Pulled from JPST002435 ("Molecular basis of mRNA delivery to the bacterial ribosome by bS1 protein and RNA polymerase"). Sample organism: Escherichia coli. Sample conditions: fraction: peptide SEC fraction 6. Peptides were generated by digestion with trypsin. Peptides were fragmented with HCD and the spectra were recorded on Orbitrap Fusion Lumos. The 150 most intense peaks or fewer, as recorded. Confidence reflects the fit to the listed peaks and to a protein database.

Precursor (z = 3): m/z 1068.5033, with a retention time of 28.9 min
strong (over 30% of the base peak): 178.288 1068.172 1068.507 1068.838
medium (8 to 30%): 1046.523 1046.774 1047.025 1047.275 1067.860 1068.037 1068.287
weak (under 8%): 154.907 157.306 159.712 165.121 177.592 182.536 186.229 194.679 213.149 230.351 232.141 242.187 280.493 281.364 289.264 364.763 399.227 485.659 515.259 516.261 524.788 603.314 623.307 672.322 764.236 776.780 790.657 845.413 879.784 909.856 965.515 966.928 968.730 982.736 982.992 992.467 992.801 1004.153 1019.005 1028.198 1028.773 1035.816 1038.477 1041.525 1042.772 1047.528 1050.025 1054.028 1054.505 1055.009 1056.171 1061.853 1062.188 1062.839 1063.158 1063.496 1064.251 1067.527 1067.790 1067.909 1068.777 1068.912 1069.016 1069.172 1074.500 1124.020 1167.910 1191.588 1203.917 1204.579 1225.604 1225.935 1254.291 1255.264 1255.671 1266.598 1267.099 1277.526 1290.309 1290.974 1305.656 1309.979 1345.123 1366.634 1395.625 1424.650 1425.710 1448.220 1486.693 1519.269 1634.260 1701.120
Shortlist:
* VEKDAEGN[+0.9840]ITTIFC[+57.0215]TYDADTLSKDPADGR, 35%
* VEKDAEGNITTIFC[+57.0215]TYDADTLSKDPADGR isolated at M+1, 20%
* anything else, 45%
Identified fragments, assuming the first: 232.141 (y2), 515.259 (y5), 845.413 (y8), 623.307 (y12²⁺), 1124.020 (y20²⁺), 1266.598 (y23²⁺), 1366.634 (y25²⁺), 992.467 (y27³⁺), 672.322 (b6), 1345.123 (b24²⁺), 1486.693 (b27²⁺), 1041.525 (y10-H2O), 1062.839 (precursor-NH3³⁺), 516.261 (y5 iso1), 992.801 (y27³⁺ iso1), 1267.099 (y23²⁺ iso1)